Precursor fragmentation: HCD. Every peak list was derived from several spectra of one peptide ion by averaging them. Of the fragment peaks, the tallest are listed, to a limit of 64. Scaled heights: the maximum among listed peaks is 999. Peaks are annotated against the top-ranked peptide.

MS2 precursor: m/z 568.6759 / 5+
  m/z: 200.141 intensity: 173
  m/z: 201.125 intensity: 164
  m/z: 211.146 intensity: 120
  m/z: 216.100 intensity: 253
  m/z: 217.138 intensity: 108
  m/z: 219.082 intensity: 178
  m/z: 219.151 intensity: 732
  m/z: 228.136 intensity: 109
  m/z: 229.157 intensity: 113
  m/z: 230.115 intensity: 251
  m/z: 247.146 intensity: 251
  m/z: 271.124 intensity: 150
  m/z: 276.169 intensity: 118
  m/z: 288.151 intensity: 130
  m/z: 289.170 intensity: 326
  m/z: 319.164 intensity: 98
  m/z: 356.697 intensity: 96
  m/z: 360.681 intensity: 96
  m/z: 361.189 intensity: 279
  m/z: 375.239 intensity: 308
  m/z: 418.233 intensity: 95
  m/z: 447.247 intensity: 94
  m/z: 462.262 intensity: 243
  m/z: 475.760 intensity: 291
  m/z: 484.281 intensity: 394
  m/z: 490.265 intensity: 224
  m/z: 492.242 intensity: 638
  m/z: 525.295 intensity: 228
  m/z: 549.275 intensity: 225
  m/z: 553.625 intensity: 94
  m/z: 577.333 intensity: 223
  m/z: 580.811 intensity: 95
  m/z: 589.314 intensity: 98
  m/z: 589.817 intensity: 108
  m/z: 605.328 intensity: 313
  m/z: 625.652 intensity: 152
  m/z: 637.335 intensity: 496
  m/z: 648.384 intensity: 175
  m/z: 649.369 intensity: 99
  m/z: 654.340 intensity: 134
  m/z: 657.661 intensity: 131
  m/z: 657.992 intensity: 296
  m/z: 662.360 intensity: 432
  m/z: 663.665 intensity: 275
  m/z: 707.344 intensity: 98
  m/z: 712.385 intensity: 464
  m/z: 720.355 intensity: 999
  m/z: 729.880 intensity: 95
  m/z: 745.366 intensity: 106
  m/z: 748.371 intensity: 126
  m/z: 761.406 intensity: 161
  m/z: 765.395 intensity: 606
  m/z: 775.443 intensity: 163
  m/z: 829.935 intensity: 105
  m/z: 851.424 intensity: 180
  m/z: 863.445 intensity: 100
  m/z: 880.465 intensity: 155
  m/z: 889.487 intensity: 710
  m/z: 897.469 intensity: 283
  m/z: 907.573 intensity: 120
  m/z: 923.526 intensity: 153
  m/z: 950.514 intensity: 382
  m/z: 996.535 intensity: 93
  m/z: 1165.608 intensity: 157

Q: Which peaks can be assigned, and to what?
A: 276.169 -> y2 +TR, 375.239 -> y3 +V, 490.265 -> y4 +D, 637.335 -> y5 +F, 765.395 -> y6 +Q, 447.247 -> y7++ +K, 950.514 -> y8 +G, 475.760 -> y8++, 525.295 -> y9++ +V, 589.817 -> y10++ +E, 654.340 -> y11++ +E, 761.406 -> y13++ +TL, 829.935 -> y14++ +H, 553.625 -> y14+++, 625.652 -> y16+++ +TD, 663.665 -> y17+++ +N, 707.344 -> y18+++ +M, 288.151 -> b2 +MR, 492.242 -> b4 +FG, 605.328 -> b5 +I, 720.355 -> b6 +D, 360.681 -> b6++, 748.371 -> y6-NH3, 580.811 -> y10-H2O++, 271.124 -> b2-NH3, 577.333 -> a5, 201.125 -> internal VT, 216.100 -> internal NT

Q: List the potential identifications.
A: MRFGIDMNTDHTLEEVGKQFDVTR
Estimated probability: 0.99
Also possible: -

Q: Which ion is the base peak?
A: At m/z 720.355 the ion is b6, which denotes the first 6 residues (MRFGID), charge 1+.

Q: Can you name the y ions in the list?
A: y2, y3, y4, y5, y6, y7, y8, y9, y10, y11, y13, y14, y16, y17 and y18.

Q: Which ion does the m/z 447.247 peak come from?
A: Peak at m/z 447.247, assigned y7++: the last 7 residues (KQFDVTR), charge 2+.

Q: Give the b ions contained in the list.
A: b2, b4, b5 and b6.